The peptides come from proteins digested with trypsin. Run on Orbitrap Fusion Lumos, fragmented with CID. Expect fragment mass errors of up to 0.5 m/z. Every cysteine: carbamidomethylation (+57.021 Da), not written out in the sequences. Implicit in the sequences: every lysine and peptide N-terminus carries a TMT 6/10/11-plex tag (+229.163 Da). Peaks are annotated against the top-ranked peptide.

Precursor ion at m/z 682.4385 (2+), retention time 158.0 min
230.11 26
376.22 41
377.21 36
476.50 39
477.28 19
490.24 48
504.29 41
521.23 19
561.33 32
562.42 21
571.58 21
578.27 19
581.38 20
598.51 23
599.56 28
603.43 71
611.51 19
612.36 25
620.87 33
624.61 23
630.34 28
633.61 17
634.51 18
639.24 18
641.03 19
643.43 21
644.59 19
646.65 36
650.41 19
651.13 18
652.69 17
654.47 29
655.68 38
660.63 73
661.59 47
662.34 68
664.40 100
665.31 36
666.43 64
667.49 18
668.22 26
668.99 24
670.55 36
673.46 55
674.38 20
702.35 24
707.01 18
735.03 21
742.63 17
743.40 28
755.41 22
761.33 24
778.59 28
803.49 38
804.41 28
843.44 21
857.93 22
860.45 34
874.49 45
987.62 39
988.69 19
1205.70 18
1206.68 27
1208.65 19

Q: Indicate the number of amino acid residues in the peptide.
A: Its length is 8 residues.

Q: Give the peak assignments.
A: y(1) +K = 376.22; y(2) +Q = 504.29; y(3) +V = 603.43; y(4) +V = 702.35; y(5) +T = 803.49; y(6) +A = 874.49; y(7) +L = 987.62; b(2) +FL = 490.24; b(3) +A = 561.33; b(4) +T = 662.34; b(5) +V = 761.33; b(6) +V = 860.45; b(5)-H2O = 743.40; precursor-H2O²⁺ = 673.46; y(7) iso1 = 988.69

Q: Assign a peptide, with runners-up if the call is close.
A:
- FLATVVQK [very high]

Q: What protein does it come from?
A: Ferric-chelate reductase 1 (FRRS1, Q8K385), residues 142 to 149.

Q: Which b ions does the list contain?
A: b2, b3, b4, b5 and b6.

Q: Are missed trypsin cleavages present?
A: Zero.

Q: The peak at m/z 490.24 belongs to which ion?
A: m/z 490.24 is b(2): the first 2 residues (FL), charge 1+.